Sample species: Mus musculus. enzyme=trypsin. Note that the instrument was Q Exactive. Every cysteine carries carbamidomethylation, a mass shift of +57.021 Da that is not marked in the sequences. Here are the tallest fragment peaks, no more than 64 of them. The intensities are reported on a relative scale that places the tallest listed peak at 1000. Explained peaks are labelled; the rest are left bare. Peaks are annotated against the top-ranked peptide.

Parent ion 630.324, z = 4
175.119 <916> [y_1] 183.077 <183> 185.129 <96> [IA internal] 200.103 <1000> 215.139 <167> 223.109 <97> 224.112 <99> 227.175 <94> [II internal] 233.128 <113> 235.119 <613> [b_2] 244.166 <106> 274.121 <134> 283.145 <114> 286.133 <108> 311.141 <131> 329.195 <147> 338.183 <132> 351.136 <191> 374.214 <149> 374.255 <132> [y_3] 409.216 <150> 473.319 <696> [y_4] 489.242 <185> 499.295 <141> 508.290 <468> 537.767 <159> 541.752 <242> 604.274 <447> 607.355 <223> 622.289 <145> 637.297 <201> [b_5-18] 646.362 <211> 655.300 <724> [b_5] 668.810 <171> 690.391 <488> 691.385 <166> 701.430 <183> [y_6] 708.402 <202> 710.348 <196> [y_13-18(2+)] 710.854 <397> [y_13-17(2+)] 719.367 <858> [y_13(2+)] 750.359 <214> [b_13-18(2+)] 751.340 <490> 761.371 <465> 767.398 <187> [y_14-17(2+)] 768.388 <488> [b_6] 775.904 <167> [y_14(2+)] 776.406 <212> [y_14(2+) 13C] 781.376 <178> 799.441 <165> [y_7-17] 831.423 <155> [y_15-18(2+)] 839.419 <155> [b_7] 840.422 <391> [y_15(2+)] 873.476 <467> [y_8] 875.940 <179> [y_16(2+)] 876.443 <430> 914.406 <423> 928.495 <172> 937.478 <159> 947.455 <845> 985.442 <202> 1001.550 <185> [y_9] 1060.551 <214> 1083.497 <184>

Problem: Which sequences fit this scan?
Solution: HPCFIIAEIGQNHQGDIDVAKR
P(correct): 99%

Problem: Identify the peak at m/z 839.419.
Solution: Identity of m/z 839.419: b_7 - the first 7 residues (HPCFIIA), charge 1+.